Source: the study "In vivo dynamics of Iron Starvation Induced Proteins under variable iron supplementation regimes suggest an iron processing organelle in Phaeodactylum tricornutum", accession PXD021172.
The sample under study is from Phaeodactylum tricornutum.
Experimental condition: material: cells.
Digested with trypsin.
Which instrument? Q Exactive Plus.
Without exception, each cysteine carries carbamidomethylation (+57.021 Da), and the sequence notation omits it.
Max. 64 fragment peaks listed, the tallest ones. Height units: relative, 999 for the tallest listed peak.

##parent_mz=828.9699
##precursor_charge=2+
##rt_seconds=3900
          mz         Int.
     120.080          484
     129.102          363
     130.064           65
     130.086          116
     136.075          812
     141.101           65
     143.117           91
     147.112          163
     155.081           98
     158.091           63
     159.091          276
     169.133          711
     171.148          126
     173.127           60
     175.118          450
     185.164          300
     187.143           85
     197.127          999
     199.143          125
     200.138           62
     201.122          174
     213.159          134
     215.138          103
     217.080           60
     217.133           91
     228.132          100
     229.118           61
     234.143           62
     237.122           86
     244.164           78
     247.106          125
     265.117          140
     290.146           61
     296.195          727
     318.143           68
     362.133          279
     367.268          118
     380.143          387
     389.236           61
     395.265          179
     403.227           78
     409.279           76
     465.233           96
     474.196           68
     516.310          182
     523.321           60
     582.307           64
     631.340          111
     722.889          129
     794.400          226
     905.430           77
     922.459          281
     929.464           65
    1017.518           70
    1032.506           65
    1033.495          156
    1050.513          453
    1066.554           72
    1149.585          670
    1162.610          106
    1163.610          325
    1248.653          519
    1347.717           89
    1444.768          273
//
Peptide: LVPVVVQQYDLLDR, probability 99%
Elemental formula: C76H125N19O22
Explained intensity: 66%
Cleavages seen: 12 of 13
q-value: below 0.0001
Source protein: EXPERA domain-containing protein (PTTT1_LOCUS7369, A0A8J9T6J4)
Position in protein: 96-109
Neutral mass: 1655.925 Da
Peak assignments: int VP 197.127, imm. Y 136.075, int VPV 296.195, int VP-CO 169.133, y(9) 1149.585, y(10) 1248.653, y(8) 1050.513, y(1) 175.118, a(2) 185.164, y(7) 922.459, y(12) 1444.768, y(6) 794.400, y(4) 516.310, int VPVV 395.265, int DL-CO 201.122, y(8)-NH3 1033.495, b(2) 213.159, y(12)++ 722.889, int VV-CO 171.148, int VV 199.143, y(5) 631.340, int VQ 228.132, y(11) 1347.717, y(3) 403.227, y(7)-NH3 905.430, b(4) 409.279, y(8)-H2O 1032.506, y(1)-NH3 158.091, int VQ-CO 200.138, int DL 229.118, y(2) 290.146, int PVVVQ 523.321